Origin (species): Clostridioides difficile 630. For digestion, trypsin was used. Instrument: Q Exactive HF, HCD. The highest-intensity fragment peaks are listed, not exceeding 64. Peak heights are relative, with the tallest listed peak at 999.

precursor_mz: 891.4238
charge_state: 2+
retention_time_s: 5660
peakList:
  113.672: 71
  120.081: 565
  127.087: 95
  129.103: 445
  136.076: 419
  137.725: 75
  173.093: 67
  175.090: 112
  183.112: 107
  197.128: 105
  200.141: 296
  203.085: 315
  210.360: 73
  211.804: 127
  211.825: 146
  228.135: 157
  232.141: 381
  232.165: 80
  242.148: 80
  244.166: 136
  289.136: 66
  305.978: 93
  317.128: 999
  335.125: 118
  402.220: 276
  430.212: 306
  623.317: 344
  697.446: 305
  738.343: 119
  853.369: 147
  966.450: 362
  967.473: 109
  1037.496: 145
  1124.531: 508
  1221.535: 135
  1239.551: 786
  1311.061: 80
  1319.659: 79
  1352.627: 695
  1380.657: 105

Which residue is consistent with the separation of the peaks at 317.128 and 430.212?
Gap of 113.084 observed, consistent with residue mass 113.084 for leucine or isoleucine (L/I).

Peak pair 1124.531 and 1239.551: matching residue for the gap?
They sit 115.020 apart, and that matches aspartate (D) (residue mass 115.027).

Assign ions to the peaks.
232.141: y2
623.317: y5
738.343: y6
853.369: y7
966.450: y8
1037.496: y9
1124.531: y10
1239.551: y11
1352.627: y12
203.085: b2
317.128: b3
430.212: b4
1221.535: y11-H2O
175.090: a2
289.136: a3
402.220: a4
200.141: internal NI-CO
228.135: internal NI
136.076: imm. Y

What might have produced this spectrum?
AMNIIDSAIDDYLN[Deamidated]GR
Certainty: 0.98

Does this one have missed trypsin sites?
No site was missed.

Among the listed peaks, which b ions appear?
b2, b3 and b4.

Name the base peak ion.
Peak at m/z 317.128, assigned b3: the first 3 residues (AMN), charge 1+.